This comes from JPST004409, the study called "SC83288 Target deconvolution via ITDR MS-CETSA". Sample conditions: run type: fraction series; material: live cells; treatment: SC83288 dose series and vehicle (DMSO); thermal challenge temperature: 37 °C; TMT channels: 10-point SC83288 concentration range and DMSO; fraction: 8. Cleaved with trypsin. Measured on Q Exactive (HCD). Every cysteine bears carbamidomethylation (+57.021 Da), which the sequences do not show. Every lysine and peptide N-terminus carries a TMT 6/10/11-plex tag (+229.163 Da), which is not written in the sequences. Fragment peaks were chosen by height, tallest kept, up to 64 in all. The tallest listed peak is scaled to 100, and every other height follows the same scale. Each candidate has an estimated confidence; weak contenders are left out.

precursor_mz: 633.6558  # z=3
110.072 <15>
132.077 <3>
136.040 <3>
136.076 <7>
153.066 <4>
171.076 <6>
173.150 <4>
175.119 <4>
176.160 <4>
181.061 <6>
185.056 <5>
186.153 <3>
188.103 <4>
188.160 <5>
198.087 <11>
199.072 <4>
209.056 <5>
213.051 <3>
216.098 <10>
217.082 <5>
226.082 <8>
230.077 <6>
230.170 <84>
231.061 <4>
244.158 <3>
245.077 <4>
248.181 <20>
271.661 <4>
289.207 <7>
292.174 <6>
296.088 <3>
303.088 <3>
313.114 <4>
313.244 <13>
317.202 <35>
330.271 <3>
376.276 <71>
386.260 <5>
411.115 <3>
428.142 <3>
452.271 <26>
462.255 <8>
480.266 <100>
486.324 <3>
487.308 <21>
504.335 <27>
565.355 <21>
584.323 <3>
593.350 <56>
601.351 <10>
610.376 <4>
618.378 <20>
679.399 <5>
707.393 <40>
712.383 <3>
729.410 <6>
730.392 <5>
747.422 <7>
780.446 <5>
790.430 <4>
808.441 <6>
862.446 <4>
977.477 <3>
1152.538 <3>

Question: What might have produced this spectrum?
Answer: SYINTNDDENQK, 99%

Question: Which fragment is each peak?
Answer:
376.276 → y1
504.335 → y2
618.378 → y3
747.422 → y4
862.446 → y5
977.477 → y6
317.202 → b1
480.266 → b2
593.350 → b3
707.393 → b4
808.441 → b5
1152.538 → b8
486.324 → y2-H2O
487.308 → y2-NH3
244.158 → y2-NH3 2+
601.351 → y3-NH3
729.410 → y4-H2O
730.392 → y4-NH3
462.255 → b2-H2O
790.430 → b5-H2O
289.207 → a1
452.271 → a2
565.355 → a3
679.399 → a4
780.446 → a5
188.103 → NT-CO internal
198.087 → NT-H2O internal
216.098 → NT internal
217.082 → DE-CO internal
230.077 → ND internal
231.061 → DD internal
245.077 → DE internal
136.076 → imm. Y
230.170 → whole tag

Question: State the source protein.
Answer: Uncharacterized protein (PF3D7_0402400, Q8I202), residues 166 to 177.